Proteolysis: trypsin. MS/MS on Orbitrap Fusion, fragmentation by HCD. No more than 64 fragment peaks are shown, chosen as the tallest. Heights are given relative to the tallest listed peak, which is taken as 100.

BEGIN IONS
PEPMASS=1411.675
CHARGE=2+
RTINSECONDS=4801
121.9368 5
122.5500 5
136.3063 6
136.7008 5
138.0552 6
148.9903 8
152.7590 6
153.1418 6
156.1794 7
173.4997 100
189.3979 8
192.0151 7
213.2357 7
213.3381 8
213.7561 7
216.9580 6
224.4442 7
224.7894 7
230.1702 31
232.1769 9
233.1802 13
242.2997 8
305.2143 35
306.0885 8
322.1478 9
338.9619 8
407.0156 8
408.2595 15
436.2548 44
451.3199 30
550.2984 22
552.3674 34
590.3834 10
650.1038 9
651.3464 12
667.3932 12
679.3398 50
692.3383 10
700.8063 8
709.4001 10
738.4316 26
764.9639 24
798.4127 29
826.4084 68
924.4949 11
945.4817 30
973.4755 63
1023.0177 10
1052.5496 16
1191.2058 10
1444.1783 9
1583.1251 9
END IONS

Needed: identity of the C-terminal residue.
Lysine, written K.

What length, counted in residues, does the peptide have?
It has 20 residues.

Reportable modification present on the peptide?
Yes (a TMTpro tag on the N-terminus and a TMTpro tag on K20).

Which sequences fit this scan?
[TMTpro]-MNEFFPIDDNNEGAADADTK[TMTpro]
ID confidence: 0.99
Competing matches: none in contention

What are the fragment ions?
305.2143 is intact tag, 408.2595 is a1, 436.2548 is b1, 451.3199 is y1, 550.2984 is b2, 552.3674 is y2, 651.3464 is a3, 667.3932 is y3, 679.3398 is b3, 738.4316 is y4, 798.4127 is a4, 826.4084 is b4, 924.4949 is y6, 945.4817 is a5, 973.4755 is b5, 1052.5496 is y8